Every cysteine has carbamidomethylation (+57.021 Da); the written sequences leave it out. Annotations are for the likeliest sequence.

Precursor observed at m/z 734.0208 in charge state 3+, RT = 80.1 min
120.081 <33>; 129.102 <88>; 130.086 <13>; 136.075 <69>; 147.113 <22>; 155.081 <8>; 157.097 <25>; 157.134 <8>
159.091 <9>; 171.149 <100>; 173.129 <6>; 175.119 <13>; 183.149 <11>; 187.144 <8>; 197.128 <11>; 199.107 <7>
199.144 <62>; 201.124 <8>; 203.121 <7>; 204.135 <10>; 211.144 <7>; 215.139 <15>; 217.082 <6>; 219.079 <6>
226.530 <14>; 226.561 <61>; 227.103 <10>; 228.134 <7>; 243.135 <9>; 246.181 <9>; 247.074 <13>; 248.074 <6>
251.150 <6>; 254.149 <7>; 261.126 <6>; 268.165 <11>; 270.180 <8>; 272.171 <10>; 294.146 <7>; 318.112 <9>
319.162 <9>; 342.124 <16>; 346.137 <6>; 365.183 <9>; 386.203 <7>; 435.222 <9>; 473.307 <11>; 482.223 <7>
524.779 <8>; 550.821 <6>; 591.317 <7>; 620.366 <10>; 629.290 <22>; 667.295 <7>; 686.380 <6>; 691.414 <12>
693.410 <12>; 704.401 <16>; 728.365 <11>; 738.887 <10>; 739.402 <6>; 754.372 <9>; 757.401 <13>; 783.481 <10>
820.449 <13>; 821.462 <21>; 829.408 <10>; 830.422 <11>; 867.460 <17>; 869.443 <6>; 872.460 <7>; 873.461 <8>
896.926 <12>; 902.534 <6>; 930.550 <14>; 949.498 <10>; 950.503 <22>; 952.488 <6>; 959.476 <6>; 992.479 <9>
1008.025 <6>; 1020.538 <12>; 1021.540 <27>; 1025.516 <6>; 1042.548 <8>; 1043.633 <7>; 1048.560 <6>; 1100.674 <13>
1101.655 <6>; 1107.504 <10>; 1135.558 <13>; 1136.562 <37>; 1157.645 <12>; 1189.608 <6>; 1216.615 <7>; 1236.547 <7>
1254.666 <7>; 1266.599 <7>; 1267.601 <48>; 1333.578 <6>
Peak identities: y1 +K = 147.113, y2 +G = 204.135, y3 +D = 319.162, y4 +Y = 482.223, y5 +F = 629.290, y6 +V = 728.365, y7 +T = 829.408, y8 +Y = 992.479, y9 +D = 1107.504, y10 +E = 1236.547, y11 +P = 1333.578, y11++ = 667.295, b5 = 591.317, b6 +I = 704.401, b7 +Y = 867.460, y1-H2O = 129.102, y1-NH3 = 130.086, b6-H2O = 686.380, F immonium = 120.081, Y immonium = 136.075
Peptide: YGKLEIYPEDYTVFYDGK, probability 99%
Theoretical neutral mass: 2199.0412 Da; Precursor error: -0.3 ppm; Intensity explained: 27%; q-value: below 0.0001; Source protein: Response regulator with CheY-like receiver domain and winged-helix DNA-binding domain (Ferpe_1799, H9UEA9); Organism: Fervidobacterium pennivorans; Precursor neutral mass: 2199.041 Da
Likely co-fragmented peptide: VVMDAEEAFNIVK (2+, m/z 732.87): b2 = 199.144, y2 = 246.181, y4 = 473.307, y6 = 691.414, y8 = 949.498, y9 = 1020.538, y10 = 1135.558, y11 = 1266.599

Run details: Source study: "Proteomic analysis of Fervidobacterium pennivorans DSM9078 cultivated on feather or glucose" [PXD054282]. This one is from Fervidobacterium pennivorans DSM 9078. Proteolytic enzyme: trypsin. The spectra were recorded on Orbitrap Exploris 480.